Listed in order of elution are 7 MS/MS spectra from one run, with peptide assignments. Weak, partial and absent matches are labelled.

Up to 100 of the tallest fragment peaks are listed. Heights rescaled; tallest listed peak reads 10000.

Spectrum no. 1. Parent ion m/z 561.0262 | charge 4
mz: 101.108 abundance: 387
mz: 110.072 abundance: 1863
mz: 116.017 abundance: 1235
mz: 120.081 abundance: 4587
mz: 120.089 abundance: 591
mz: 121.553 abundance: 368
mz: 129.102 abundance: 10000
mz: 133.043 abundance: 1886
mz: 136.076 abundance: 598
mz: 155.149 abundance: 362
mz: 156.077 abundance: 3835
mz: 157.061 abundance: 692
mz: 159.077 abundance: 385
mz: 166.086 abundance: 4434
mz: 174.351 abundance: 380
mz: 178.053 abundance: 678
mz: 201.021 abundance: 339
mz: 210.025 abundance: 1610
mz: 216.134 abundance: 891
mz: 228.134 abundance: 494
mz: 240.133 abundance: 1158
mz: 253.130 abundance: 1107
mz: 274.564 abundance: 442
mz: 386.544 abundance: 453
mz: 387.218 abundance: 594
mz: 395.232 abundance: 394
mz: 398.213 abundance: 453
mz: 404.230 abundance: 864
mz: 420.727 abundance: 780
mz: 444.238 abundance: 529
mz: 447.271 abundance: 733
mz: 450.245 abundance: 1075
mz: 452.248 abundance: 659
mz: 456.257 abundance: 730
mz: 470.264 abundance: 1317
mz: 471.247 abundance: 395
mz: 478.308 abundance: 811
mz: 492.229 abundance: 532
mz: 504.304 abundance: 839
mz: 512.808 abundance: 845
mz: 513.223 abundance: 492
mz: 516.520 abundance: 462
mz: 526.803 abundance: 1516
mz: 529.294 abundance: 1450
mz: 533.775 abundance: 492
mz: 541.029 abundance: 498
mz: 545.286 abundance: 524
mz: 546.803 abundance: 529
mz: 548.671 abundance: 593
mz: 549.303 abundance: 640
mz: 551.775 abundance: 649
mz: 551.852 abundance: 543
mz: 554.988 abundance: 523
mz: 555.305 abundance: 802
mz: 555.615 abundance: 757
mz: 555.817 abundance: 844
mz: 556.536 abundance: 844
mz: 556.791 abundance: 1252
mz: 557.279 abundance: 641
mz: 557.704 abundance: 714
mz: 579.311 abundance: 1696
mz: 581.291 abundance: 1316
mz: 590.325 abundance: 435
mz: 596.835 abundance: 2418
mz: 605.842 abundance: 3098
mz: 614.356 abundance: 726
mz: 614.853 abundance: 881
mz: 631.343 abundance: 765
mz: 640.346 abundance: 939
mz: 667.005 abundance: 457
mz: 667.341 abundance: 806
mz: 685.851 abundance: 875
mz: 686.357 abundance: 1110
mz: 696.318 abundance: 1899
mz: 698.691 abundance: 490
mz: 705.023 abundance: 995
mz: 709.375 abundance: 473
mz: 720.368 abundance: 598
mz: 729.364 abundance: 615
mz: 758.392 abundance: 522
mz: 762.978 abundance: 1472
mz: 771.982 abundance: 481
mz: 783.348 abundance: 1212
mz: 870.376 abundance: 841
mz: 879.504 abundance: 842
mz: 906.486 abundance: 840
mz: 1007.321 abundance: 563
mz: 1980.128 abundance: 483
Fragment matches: {"166.09": "y1 +F", "452.25": "y4 +KSA", "581.29": "y5 +E", "696.32": "y6 +D", "783.35": "y7 +S", "870.38": "y8 +S", "216.13": "b2 +SK", "420.73": "b7 2+", "470.26": "b8 2+ +V", "526.80": "b9 2+ +I", "605.84": "b11 2+ +GT", "404.23": "b11 3+", "685.85": "b12 2+ +C(+57.02)", "729.36": "b13 2+ +S", "686.36": "b6-NH3", "546.80": "b10-NH3 2+", "596.84": "b11-H2O 2+", "720.37": "b13-H2O 2+", "101.11": "Imm-K", "110.07": "Imm-H", "120.08": "Imm-F", "133.04": "Imm-C(cam)"}
Interpretation: SKKAKC(+57.02)HVIGTC(+57.02)SSDEKSAF as its M+1 isotope, confident, 99%
Monoisotopic mass: 2239.0725 Da; Intensity explained: 36%; Protein: Prostaglandin reductase 3 (PTGR3, Q8N4Q0)

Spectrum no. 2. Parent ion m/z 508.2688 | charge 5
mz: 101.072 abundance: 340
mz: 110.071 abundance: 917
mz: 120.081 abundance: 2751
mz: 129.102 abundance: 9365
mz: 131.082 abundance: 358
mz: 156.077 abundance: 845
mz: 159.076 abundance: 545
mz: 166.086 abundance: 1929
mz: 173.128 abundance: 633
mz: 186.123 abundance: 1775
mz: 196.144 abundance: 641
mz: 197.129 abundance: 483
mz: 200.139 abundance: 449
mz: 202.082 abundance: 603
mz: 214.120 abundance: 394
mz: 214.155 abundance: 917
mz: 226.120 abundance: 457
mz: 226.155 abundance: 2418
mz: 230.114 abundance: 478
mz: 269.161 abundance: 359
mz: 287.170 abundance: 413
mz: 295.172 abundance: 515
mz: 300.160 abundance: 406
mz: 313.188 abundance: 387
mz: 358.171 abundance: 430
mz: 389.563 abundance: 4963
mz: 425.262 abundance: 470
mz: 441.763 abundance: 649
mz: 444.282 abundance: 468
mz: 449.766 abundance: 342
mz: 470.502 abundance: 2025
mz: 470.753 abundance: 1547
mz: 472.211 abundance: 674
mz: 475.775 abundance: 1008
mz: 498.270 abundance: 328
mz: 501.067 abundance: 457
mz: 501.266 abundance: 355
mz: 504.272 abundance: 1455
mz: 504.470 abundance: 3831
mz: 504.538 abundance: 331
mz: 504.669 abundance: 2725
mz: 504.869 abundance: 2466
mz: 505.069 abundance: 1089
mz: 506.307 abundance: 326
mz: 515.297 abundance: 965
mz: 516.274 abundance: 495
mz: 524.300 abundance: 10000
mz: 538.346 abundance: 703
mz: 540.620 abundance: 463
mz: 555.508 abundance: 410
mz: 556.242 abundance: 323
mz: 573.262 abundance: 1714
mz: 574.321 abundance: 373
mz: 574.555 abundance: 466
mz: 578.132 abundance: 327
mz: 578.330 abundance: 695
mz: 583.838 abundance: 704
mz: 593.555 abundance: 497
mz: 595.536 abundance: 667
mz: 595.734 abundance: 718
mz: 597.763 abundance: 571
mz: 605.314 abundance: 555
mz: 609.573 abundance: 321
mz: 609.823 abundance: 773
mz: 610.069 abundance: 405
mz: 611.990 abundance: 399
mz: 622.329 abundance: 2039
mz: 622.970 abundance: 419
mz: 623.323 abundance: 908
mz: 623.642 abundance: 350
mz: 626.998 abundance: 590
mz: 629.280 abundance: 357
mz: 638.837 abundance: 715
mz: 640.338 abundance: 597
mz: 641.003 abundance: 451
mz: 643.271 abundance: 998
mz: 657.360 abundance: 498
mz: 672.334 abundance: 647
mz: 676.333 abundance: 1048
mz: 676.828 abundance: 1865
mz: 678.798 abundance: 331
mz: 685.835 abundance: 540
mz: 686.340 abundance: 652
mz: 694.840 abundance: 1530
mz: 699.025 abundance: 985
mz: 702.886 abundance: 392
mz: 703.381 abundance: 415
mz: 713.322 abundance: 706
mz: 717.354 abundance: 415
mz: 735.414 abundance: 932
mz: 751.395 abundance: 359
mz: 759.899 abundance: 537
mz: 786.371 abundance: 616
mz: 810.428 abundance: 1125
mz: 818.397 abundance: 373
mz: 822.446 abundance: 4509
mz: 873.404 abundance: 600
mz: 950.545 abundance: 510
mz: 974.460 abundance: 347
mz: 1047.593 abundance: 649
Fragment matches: {"166.09": "y1 +F", "622.33": "y5", "735.41": "y6 +I", "822.45": "y7 +S", "950.55": "y8 +K", "475.78": "y8 2+", "1047.59": "y9 +P", "524.30": "y9 2+", "638.84": "y11 2+ +ND", "702.89": "y12 2+ +K", "759.90": "y13 2+ +N", "810.43": "y14 2+ +T", "540.62": "y14 3+", "159.08": "b2 +TG", "287.17": "b3 +K", "516.27": "b5 +TQ", "818.40": "b8 +TSN", "515.30": "y9-H2O 2+", "751.40": "y13-NH3 2+", "269.16": "b3-H2O", "498.27": "b5-H2O", "300.16": "b6-H2O 2+", "686.34": "b7-H2O", "131.08": "a2", "504.47": "parent-H2O 5+", "313.19": "internal PKS", "358.17": "internal KND", "472.21": "internal NKND", "101.07": "Imm-Q", "120.08": "Imm-F", "504.67": "parent-H2O 5+ isotope", "504.87": "parent-H2O 5+ 2nd isotope", "505.07": "parent-H2O 5+ 3rd isotope", "703.38": "y12 2+ isotope"}
Interpretation: TGKTQTSNVTNKNDPKSINSRVF as its M+1 isotope, confident, 99%
Monoisotopic mass: 2535.3041 Da; Intensity explained: 43%; Protein: RNA-binding Raly-like protein (RALYL, Q86SE5)

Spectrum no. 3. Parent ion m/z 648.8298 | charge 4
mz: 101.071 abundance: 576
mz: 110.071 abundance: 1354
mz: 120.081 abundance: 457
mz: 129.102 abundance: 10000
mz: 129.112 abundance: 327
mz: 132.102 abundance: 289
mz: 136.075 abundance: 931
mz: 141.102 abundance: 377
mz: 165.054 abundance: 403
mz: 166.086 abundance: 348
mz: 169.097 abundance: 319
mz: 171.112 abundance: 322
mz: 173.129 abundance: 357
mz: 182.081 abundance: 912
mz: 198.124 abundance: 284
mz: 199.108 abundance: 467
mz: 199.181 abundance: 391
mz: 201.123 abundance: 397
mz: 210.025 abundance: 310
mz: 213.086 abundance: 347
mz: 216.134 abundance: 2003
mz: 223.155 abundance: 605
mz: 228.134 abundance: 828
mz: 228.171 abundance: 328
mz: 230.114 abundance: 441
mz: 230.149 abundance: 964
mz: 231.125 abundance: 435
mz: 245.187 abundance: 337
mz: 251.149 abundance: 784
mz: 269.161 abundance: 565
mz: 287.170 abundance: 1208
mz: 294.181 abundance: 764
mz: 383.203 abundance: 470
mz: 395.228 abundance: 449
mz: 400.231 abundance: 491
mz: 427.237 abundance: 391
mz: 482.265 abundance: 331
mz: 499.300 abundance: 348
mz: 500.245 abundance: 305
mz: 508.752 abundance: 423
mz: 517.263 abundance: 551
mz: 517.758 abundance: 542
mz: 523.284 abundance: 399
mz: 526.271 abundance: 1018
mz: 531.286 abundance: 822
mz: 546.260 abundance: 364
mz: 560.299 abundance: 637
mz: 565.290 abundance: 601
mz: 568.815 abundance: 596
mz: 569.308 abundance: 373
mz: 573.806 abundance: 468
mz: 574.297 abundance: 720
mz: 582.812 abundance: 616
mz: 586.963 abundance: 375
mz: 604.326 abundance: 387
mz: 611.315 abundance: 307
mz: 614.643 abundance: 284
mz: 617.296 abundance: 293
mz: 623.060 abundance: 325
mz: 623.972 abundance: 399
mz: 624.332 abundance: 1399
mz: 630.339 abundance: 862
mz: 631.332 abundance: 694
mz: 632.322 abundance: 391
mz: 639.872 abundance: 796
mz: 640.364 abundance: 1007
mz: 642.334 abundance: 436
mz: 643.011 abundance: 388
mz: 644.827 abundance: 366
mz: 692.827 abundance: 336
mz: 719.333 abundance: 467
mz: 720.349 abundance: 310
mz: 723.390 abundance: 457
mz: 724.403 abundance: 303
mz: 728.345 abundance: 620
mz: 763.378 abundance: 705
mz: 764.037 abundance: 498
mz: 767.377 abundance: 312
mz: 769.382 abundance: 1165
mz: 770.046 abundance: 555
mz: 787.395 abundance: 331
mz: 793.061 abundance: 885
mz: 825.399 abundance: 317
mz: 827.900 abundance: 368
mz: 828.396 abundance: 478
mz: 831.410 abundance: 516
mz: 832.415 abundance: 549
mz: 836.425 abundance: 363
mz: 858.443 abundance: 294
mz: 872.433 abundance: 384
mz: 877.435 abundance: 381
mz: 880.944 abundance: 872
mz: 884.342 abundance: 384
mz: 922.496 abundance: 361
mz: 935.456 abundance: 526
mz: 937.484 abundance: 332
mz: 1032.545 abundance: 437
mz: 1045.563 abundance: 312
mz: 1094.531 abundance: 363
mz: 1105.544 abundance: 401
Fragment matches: {"166.09": "y1 +F", "294.18": "y2 +K", "395.23": "y3 +T", "523.28": "y4 +Q", "624.33": "y5 +T", "723.39": "y6 +V", "922.50": "y8 +AQ", "1094.53": "y10 +GN(+0.98)", "767.38": "y14 2+", "831.41": "y15 2+ +K", "880.94": "y16 2+ +V", "937.48": "y17 2+ +I", "769.38": "y21 3+", "793.06": "y22 3+ +A", "216.13": "b2 +SK", "287.17": "b3 +A", "719.33": "b7", "832.42": "b8 +I", "573.81": "b11 2+ +VKS", "935.46": "b18 2+", "623.97": "b18 3+", "872.43": "y16-NH3 2+", "198.12": "b2-H2O", "199.11": "b2-NH3", "269.16": "b3-H2O", "565.29": "b11-NH3 2+", "101.07": "Imm-Q", "110.07": "Imm-H", "120.08": "Imm-F", "136.08": "Imm-Y"}
Interpretation: SKAPDGYIVKSQHSGN(+0.98)AQVTQTKF, leaning, 80% or SKAPDGYIVKSQ(+0.98)HSGNAQVTQTKF, doubtful, 10%
Protein: ATP-dependent RNA helicase DDX1 (DDX1, Q92499)

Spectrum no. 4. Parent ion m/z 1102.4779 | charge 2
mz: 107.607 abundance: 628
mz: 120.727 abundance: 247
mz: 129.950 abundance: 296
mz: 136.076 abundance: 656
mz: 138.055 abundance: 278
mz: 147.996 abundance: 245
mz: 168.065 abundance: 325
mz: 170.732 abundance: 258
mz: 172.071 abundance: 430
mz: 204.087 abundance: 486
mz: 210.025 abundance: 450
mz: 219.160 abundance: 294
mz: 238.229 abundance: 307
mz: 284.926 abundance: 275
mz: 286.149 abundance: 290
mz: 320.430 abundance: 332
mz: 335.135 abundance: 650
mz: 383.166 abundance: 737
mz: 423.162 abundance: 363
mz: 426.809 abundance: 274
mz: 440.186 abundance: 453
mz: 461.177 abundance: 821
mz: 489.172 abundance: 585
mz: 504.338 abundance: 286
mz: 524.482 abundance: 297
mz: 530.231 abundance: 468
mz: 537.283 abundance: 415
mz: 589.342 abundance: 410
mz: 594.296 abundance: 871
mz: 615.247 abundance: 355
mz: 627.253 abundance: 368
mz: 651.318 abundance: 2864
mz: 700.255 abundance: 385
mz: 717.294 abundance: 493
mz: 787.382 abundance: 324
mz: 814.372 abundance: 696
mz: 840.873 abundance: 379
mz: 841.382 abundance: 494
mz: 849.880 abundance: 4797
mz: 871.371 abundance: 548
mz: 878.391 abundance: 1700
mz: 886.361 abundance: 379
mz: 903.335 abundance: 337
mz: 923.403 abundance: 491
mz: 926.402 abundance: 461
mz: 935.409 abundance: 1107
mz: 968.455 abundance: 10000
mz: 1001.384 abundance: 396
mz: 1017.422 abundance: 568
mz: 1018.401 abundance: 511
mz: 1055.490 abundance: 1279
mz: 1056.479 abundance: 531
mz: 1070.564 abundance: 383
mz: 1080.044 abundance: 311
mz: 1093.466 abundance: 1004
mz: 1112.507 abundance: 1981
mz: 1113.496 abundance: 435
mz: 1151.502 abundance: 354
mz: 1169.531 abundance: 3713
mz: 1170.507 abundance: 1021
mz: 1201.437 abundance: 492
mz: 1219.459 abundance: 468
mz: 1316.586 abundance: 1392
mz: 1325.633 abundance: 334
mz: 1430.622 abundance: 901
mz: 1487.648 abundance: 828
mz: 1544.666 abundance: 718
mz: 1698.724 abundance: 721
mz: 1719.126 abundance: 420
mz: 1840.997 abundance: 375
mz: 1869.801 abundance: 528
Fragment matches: {"537.28": "y5", "594.30": "y6 +G", "651.32": "y7 +G", "814.37": "y8 +Y", "968.46": "y10 +PG", "1055.49": "y11 +S", "1112.51": "y12 +G", "1169.53": "y13 +G", "1316.59": "y14 +F", "1430.62": "y15 +N", "1487.65": "y16 +G", "1544.67": "y17 +G", "1698.72": "y19 +PG", "849.88": "y19 2+", "878.39": "y20 2+ +G", "1869.80": "y22 +GG", "935.41": "y22 2+", "172.07": "b2 +NG", "335.14": "b3 +Y", "717.29": "b9", "1151.50": "y13-H2O", "840.87": "y19-H2O 2+", "841.38": "y19-NH3 2+", "926.40": "y22-H2O 2+", "489.17": "b6-NH3", "700.26": "b9-NH3", "1017.42": "b12-H2O", "1018.40": "b12-NH3", "1219.46": "b15-NH3", "1093.47": "parent-H2O 2+", "383.17": "internal PGGGN", "530.23": "internal PGGGNF", "136.08": "Imm-Y"}
Interpretation: NGYGGGPGGGNFGGSPGYGGGR(+28.03)GGY, leaning, 80%

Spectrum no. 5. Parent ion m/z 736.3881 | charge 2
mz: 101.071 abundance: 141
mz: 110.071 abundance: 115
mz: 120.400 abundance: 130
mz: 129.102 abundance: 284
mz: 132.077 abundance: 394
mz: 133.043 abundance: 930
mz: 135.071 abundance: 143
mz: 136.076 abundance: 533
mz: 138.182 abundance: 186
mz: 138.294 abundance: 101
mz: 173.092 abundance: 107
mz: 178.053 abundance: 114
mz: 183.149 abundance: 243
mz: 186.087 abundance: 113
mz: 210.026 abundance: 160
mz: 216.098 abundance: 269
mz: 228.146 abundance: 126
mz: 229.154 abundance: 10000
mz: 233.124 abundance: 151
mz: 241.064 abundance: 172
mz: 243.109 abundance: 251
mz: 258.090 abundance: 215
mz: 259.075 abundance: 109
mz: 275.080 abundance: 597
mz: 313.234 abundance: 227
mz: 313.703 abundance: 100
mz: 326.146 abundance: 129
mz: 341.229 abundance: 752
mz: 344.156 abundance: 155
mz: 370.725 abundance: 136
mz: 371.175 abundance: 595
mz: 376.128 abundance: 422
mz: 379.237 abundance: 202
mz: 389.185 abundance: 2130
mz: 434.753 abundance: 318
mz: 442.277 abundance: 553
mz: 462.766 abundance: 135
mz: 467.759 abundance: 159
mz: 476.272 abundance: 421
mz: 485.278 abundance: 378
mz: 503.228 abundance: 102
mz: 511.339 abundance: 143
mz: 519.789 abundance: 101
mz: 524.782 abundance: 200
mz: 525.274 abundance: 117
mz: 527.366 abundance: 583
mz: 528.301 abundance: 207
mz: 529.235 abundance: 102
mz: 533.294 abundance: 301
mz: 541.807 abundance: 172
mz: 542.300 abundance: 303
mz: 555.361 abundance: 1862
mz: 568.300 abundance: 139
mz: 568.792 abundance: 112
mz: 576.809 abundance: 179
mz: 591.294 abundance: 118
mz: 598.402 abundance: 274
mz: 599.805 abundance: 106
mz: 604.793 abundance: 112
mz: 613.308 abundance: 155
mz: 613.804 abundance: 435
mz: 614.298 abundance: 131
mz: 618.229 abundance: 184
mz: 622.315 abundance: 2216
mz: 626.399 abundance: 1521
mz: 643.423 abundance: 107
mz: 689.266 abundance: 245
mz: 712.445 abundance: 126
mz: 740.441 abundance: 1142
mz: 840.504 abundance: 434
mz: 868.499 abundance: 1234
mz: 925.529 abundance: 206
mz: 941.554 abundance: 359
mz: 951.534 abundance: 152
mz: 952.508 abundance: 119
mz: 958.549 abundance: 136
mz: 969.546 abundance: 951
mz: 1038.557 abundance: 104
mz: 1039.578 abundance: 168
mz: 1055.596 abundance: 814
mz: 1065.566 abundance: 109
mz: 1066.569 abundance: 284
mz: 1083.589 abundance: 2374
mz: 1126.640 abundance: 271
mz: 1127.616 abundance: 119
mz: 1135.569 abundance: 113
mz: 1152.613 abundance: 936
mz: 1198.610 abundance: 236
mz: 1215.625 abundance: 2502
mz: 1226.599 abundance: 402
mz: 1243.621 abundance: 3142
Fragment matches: {"229.15": "y2 +PL", "389.19": "y3 +C(+57.02)", "503.23": "y4 +N", "228.15": "b2 +RA", "341.23": "b3 +I", "442.28": "b4 +T", "555.36": "b5 +I", "626.40": "b6 +A", "313.70": "b6 2+", "740.44": "b7 +N", "370.73": "b7 2+", "868.50": "b8 +Q", "434.75": "b8 2+", "969.55": "b9 +T", "485.28": "b9 2+", "1083.59": "b10 +N", "542.30": "b10 2+", "1243.62": "b11 +C(+57.02)", "622.32": "b11 2+", "371.18": "y3-H2O", "951.53": "b9-H2O", "476.27": "b9-H2O 2+", "1066.57": "b10-NH3", "533.29": "b10-H2O 2+", "1226.60": "b11-NH3", "613.31": "b11-H2O 2+", "613.80": "b11-NH3 2+", "313.23": "a3", "527.37": "a5", "598.40": "a6", "712.45": "a7", "840.50": "a8", "941.55": "a9", "1055.60": "a10", "1215.63": "a11", "186.09": "internal AN", "216.10": "internal TN", "243.11": "internal NQ", "258.09": "internal C(+57.02)P", "275.08": "internal NC(+57.02)", "326.15": "internal NQT-H2O", "344.16": "internal NQT", "376.13": "internal TNC(+57.02)", "101.07": "Imm-Q", "133.04": "Imm-C(cam)"}
Interpretation: RAITIANQTNC(+57.02)PL, confident, 99%
Monoisotopic mass: 1470.7613 Da; Intensity explained: 83%; Protein: Dihydropyrimidinase-related protein 2 (DPYSL2, Q16555)

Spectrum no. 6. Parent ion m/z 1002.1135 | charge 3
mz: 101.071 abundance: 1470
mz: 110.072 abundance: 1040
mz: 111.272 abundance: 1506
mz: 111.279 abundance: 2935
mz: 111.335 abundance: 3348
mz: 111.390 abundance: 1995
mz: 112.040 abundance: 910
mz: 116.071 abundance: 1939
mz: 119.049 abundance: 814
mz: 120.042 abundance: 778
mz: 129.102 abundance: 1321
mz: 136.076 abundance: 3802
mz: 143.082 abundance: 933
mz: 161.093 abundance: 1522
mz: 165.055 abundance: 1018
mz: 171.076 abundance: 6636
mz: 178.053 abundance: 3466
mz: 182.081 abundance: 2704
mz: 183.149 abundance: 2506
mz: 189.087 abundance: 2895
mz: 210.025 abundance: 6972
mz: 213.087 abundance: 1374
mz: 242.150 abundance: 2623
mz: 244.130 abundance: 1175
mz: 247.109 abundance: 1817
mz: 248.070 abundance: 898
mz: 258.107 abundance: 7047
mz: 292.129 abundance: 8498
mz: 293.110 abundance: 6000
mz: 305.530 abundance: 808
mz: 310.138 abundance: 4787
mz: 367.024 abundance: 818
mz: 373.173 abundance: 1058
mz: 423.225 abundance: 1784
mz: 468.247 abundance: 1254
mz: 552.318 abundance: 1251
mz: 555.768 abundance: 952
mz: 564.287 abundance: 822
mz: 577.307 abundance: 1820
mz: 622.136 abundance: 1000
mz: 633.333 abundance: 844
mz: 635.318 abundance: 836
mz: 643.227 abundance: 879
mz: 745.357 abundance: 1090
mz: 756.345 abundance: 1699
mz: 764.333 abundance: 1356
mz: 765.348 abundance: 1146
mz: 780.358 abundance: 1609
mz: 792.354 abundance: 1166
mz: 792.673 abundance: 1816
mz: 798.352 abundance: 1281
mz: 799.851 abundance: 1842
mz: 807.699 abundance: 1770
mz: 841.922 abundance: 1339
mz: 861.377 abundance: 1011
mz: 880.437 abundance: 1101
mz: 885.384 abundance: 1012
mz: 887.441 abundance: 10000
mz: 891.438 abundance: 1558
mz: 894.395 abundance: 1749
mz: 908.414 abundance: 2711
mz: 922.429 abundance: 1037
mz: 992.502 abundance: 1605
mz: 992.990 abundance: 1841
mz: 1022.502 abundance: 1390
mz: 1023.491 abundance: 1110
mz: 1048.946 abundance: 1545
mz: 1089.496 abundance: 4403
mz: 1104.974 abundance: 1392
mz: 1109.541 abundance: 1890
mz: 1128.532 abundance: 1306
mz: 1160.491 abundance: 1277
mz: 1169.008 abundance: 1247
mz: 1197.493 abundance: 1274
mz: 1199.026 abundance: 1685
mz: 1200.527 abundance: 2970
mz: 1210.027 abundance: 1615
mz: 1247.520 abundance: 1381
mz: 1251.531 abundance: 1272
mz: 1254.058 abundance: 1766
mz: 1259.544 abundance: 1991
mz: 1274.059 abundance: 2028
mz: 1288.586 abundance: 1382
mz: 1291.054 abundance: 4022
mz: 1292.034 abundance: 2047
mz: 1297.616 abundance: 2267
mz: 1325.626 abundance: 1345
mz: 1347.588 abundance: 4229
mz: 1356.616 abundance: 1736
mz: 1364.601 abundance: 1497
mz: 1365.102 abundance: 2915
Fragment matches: {"182.08": "y1 +Y", "310.14": "y2 +Q", "423.23": "y3 +L", "745.36": "y6 +HNA", "887.44": "y8 +AA", "1089.50": "y10 +SD", "1288.59": "y12 +AQ", "1259.54": "y24 2+", "1364.60": "y26 2+ +PI", "189.09": "b2 +ST", "373.17": "b4 +SP", "1297.62": "b13", "1291.05": "b26 2+", "1347.59": "b27 2+ +L", "292.13": "y2-H2O", "293.11": "y2-NH3", "1200.53": "y11-NH3", "171.08": "b2-H2O", "258.11": "b3-H2O", "468.25": "b5-H2O", "792.35": "b16-H2O 2+", "885.38": "b18-NH3 2+", "161.09": "a2", "101.07": "Imm-Q", "110.07": "Imm-H", "136.08": "Imm-Y", "1365.10": "y26 2+ isotope"}
Interpretation: STSPITVC(+57.02)HGSGISC(+57.02)GNAQSDAAHNALQY as its M+1 isotope, fairly confident, 90%
Monoisotopic mass: 3002.3247 Da; Intensity explained: 47%; Protein: Interferon-inducible double-stranded RNA-dependent protein kinase activator A (PRKRA, O75569)

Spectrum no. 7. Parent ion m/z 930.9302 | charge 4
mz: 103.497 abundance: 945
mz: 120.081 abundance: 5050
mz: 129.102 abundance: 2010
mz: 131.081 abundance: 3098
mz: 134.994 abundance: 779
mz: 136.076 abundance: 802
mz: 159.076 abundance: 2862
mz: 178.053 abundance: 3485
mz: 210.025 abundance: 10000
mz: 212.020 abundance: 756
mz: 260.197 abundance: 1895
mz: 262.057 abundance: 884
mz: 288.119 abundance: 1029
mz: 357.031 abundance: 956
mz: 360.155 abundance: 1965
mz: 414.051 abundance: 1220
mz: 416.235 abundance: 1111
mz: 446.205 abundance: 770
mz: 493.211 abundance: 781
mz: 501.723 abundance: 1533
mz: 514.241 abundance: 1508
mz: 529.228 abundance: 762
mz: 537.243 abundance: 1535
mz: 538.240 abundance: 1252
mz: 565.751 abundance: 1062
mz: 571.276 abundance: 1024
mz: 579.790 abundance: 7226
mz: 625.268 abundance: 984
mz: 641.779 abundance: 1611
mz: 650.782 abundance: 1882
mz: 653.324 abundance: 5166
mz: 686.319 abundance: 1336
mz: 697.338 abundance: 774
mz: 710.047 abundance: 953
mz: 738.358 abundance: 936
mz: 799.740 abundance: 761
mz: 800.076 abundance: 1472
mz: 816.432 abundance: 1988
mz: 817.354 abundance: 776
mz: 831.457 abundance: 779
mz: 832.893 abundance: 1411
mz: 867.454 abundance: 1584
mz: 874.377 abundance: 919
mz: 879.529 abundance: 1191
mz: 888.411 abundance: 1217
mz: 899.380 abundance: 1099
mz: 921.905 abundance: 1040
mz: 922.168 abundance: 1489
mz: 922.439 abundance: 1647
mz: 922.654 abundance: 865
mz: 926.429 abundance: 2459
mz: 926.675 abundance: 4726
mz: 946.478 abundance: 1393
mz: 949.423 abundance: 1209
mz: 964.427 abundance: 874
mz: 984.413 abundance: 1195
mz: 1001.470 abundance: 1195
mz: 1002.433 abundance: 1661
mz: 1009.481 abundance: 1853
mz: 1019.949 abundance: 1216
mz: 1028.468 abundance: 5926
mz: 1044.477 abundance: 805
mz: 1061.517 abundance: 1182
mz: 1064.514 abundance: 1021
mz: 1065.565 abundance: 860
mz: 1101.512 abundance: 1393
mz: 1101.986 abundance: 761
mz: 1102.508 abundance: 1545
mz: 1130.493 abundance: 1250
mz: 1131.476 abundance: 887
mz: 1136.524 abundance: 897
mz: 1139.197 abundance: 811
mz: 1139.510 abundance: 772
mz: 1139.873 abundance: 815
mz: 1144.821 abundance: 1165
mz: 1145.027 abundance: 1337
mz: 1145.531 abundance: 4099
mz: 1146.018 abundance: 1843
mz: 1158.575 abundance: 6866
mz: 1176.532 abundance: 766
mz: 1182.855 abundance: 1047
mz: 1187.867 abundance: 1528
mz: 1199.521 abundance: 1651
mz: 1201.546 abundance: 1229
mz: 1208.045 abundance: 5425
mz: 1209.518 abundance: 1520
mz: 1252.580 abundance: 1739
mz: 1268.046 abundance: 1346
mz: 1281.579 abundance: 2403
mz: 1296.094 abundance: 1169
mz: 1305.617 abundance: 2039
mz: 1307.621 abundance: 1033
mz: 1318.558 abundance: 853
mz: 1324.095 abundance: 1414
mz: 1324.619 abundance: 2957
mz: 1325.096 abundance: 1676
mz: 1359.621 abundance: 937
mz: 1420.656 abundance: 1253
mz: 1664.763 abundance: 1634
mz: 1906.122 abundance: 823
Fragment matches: {"260.20": "y2 +KL", "831.46": "y7", "416.24": "y7 2+", "946.48": "y8 +D", "1061.52": "y9 +D", "1158.58": "y10 +P", "579.79": "y10 2+", "653.32": "y11 2+ +F", "1420.66": "y12 +D", "1664.76": "y14 +PF", "832.89": "y14 2+", "1044.48": "y18 2+", "1101.51": "y19 2+ +N", "1145.03": "y20 2+ +S", "1359.62": "y25 2+", "1187.87": "y32 3+", "159.08": "b2 +SA", "288.12": "b3 +E", "686.32": "b6 +QNR", "817.35": "b7 +M", "874.38": "b8 +G", "1002.43": "b9 +Q", "501.72": "b9 2+", "537.24": "b10 2+ +A", "1130.49": "b11 +G", "565.75": "b11 2+", "1318.56": "b13 +ST", "964.43": "b19 2+", "1028.47": "b20 2+ +Q", "1208.05": "b23 2+ +PFD", "1281.58": "b24 2+ +F", "571.28": "y10-NH3 2+", "888.41": "y15-NH3 2+", "1136.52": "y20-NH3 2+", "984.41": "b9-H2O", "493.21": "b9-NH3 2+", "1199.52": "b12-H2O", "650.78": "b13-H2O 2+", "1019.95": "b20-NH3 2+", "131.08": "a2", "926.43": "parent-NH3 4+", "360.16": "internal PFD", "120.08": "Imm-F", "926.68": "parent-NH3 4+ isotope", "1145.53": "y20 2+ isotope"}
Interpretation: SAEQNRMGQAGSTISNSHAQPFDFPDDNQNSKKL as its M+1 isotope, confident, 99%
Monoisotopic mass: 3718.7030 Da; Intensity explained: 55%; Protein: Gap junction alpha-1 protein (GJA1, P17302)

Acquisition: The sample is from Homo sapiens. Recorded for this sample: material: prefrontal cortex, sarkosyl-insoluble filament extract; clinical group: FTLD-TDP type C; extract: sarkosyl-insoluble, chymotrypsin digest; fraction: 4. The proteins were cleaved with chymotrypsin. Data were collected with HCD fragmentation on Q Exactive Plus.